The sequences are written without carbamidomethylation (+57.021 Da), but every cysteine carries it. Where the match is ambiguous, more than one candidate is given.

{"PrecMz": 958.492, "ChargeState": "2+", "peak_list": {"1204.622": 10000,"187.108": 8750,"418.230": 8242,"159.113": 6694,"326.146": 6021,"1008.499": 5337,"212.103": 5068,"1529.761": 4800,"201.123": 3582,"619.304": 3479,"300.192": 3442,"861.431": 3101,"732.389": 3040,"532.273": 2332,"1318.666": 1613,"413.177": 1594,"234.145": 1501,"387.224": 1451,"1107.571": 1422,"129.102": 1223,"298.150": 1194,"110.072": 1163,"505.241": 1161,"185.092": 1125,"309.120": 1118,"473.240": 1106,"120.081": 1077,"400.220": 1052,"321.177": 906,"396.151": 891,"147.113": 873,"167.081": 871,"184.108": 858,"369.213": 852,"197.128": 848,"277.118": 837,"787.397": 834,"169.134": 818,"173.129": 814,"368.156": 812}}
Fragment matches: 147.113 y1; 234.145 y2; 321.177 y3; 418.230 y4; 532.273 y5; 619.304 y6; 732.389 y7; 861.431 y8; 1008.499 y9; 1107.571 y10; 1204.622 y11; 1318.666 y12; 1529.761 y14; 187.108 b2; 300.192 b3; 387.224 b4; 129.102 y1-H2O; 400.220 y4-H2O; 369.213 b4-H2O; 159.113 a2; 167.081 internal SP-H2O; 169.134 internal PV-CO; 173.129 internal LS-CO; 184.108 internal PN-CO; 185.092 internal SP; 197.128 internal PV; 201.123 internal LS; 212.103 internal PN; 277.118 internal FE; 326.146 internal PNN; 413.177 internal SPNN; 473.240 internal PVFE; 120.081 imm(F)
Putative peptide: SVLSPNNPVFELSNPSSK
Posterior probability: 0.99
Mods: none
Molecular formula: C84H134N22O29
Theoretical neutral mass: 1914.9687 Da
Backbone bonds with an ion: 15 of 17

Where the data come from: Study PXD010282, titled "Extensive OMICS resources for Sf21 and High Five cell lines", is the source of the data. The study covers Spodoptera frugiperda and Trichoplusia ni. Sample conditions: strain: Sf21; material: cells; extract: tryptic peptides, high pH reversed-phase prefractionated; method: MaxQuant Andromeda peak list, HCD FTMS. The digestion used trypsin. Peaks come from MaxQuant's processed lists, in which most multiply charged fragments are given as 1+.